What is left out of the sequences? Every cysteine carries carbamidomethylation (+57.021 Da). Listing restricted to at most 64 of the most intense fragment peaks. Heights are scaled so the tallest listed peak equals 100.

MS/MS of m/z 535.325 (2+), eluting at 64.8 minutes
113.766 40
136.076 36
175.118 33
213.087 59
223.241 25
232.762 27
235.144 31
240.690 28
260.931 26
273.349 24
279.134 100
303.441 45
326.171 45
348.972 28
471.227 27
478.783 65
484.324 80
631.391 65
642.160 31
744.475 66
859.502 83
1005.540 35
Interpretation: IPDLFPVLR 99%
Monoisotopic mass: 1068.6332 Da
Bonds covered: 6 of 8
Protein: Uncharacterized protein Rv2008c (Rv2008c, P9WLM9)
Location: 133-141
Organism: Mycobacterium tuberculosis
Neutral mass: 1068.635 Da
Stretches of unproven order: P6-L8
Assignments:
113.766 40 unknown
136.076 36 unknown
175.118 33 y1
213.087 59 internal PD
223.241 25 unknown
232.762 27 unknown
235.144 31 unknown
240.690 28 unknown
260.931 26 unknown
273.349 24 unknown
279.134 100 unknown
303.441 45 unknown
326.171 45 b3
348.972 28 unknown
471.227 27 unknown
478.783 65 y8++
484.324 80 y4
631.391 65 y5
642.160 31 unknown
744.475 66 y6
859.502 83 y7
1005.540 35 unknown

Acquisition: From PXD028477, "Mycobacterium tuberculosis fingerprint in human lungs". The study's record names Homo sapiens and Mycobacterium tuberculosis H37Rv. Sample details: material: exhaled breath condensate; extract: total protein, trypsin digest. Digestion of the proteins employed trypsin. Instrument: Q Exactive HF-X.